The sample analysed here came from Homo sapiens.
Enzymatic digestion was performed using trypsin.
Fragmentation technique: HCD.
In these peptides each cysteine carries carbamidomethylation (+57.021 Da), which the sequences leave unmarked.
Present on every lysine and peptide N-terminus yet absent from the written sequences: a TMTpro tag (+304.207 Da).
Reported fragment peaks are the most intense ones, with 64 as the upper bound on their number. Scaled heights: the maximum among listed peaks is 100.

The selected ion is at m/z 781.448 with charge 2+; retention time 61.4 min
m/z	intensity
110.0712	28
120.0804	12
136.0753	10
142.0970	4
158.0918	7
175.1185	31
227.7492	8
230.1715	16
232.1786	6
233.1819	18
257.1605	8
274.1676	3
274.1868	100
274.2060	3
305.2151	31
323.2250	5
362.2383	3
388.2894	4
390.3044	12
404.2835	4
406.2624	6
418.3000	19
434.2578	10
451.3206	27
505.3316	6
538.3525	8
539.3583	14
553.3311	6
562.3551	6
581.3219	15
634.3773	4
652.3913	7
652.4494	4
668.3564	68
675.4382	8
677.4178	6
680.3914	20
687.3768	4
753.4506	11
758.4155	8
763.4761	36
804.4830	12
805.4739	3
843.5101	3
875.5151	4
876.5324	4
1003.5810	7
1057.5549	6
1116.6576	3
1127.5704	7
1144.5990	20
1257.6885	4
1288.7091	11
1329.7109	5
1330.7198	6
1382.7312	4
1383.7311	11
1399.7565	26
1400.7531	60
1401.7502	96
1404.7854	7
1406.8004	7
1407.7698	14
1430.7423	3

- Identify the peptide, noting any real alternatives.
  ISGIEAQLGDVR - secure, 99%

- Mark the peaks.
  158.0918 -> y(1)-NH3; 175.1185 -> y(1); 257.1605 -> y(2)-NH3; 274.1868 -> y(2); 305.2151 -> intact tag; 390.3044 -> a(1); 418.3000 -> b(1); 505.3316 -> b(2); 562.3551 -> b(3); 675.4382 -> b(4); 687.3768 -> y(6); 758.4155 -> y(7); 804.4830 -> b(5); 875.5151 -> b(6); 1003.5810 -> b(7); 1057.5549 -> y(10); 1116.6576 -> b(8); 1127.5704 -> y(11)-NH3; 1144.5990 -> y(11); 1288.7091 -> b(10)

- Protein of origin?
  Keratin, type I cytoskeletal 19 (KRT19, P08727), residues 342 to 353.

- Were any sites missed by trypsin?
  The peptide contains none.

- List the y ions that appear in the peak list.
  y1, y2, y6, y7, y10 and y11.